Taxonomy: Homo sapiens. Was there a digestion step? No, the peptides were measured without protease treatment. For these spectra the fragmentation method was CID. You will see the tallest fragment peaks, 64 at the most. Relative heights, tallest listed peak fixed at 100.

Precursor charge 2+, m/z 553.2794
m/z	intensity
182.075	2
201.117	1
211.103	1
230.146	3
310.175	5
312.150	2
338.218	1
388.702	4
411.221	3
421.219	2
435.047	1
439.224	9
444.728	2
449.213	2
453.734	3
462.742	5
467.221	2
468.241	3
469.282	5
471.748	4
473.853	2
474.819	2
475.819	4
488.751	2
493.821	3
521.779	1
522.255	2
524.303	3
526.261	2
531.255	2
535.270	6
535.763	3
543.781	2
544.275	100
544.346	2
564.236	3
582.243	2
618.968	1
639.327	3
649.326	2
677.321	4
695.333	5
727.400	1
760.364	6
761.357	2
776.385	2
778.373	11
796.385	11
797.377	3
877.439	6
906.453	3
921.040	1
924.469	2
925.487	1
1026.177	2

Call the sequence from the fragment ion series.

The precursor ion at m/z 553.2794 carries charge 2+, so its neutral mass is 1104.544 Da.

y ions, from the C-terminus, starting at water plus a proton (19.018):
y2 310.175: +291.157 = a gap that may be K + Y (this step gives no order)
y3 411.221: +101.046 = T
y4 524.303: +113.082 = L/I
y5 639.327: +115.024 = D
y6 776.385: +137.058 = H
y7 877.439: +101.054 = T
Remainder from the last y ion to MH+: 228.11 = a gap that may be D + L/I, or E + V, or M + P (this step gives no order)

Series: b; read from: N-terminus; start: a proton (1.007):
b 467.221: +466.214 = residues not identified by this step
b 582.243: +115.022 = D
b 695.333: +113.090 = L/I
b 796.385: +101.052 = T
b 924.469: +128.084 = K
Between the last b ion and the whole peptide (MH+ - H2O): 163.07 = Y

The steps fix [228.11]THDLTKY, where a mass stands for residues that they leave open. Mass does not tell L from I, so L stands for either.

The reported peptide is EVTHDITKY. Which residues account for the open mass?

EV accounts for the 228.11 gap (calc. 228.111).
Whole peptide: calculated 1104.545 Da, measured 1104.544.

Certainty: 99%
Assigned peaks: [(211.10, "b2-H2O+"), (230.15, "internal TK"), (310.18, "y2+"), (312.15, "b3-H2O+"), (388.70, "y6++"), (411.22, "y3+"), (439.22, "y7++"), (449.21, "b4-H2O+"), (453.73, "b8-H2O++"), (462.74, "b8++"), (467.22, "b4+"), (488.75, "y8++"), (524.30, "y4+"), (544.28, "p-H2O++"), (564.24, "b5-H2O+"), (582.24, "b5+"), (639.33, "y5+"), (677.32, "b6-H2O+"), (695.33, "b6+"), (776.39, "y6+"), (778.37, "b7-H2O+"), (796.39, "b7+"), (877.44, "y7+"), (906.45, "b8-H2O+"), (924.47, "b8+")]